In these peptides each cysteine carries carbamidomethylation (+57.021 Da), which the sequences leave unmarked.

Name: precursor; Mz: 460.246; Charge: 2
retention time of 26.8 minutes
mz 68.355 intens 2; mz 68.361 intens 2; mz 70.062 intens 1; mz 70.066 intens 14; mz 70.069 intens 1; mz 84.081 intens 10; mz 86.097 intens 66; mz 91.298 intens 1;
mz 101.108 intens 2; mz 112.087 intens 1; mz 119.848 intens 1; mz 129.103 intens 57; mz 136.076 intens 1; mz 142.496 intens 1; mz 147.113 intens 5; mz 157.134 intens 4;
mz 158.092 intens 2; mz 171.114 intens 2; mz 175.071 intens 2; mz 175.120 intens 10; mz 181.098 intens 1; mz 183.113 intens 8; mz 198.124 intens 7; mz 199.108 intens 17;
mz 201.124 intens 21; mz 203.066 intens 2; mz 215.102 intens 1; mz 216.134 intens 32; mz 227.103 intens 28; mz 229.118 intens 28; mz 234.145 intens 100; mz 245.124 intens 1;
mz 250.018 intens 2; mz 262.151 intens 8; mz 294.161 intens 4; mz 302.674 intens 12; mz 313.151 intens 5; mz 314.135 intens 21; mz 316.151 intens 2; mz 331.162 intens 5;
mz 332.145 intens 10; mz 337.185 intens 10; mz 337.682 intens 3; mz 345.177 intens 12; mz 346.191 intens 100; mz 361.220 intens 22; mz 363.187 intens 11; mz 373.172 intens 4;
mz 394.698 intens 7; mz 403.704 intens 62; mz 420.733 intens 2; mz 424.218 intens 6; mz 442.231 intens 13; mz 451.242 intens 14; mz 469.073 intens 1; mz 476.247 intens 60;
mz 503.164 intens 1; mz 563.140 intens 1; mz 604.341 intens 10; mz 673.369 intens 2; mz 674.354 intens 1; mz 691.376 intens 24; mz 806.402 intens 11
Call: LDSKDVSR, 0.99
PTMs: none; Molecular formula: C37H66N12O15; Calculated mass: 918.4771 Da; Cleavages seen: 7 of 7; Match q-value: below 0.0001; Measured neutral mass: 918.477 Da; Stretches of unproven order: none
Explained peaks: 84.081 is immonium K-17; 86.097 is immonium L/I; 101.108 is immonium K; 112.087 is immonium R-17; 158.092 is y1-17; 175.071 is DS-28 internal; 175.120 is y1; 198.124 is SK-18 internal; 201.124 is a2; 203.066 is DS internal; 215.102 is DV internal; 216.134 is SK internal; 229.118 is b2; 245.124 is y2-17; 262.151 is y2; 294.161 is y5-17^2+; 302.674 is y5^2+; 313.151 is DSK-18 internal; 316.151 is b3; 331.162 is DSK internal; 337.185 is y6-18^2+; 346.191 is y6^2+; 361.220 is y3; 394.698 is y7-18^2+; 403.704 is y7^2+; 451.242 is p-18^2+; 476.247 is y4; 604.341 is y5; 673.369 is y6-18; 674.354 is y6-17; 691.376 is y6; 806.402 is y7

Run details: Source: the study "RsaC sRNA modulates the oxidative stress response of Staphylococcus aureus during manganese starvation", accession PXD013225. The sample was obtained from Staphylococcus aureus. Sample details: material: cytoplasmic proteins; method: label-free nanoLC-MS/MS. Enzyme used for proteolysis: trypsin.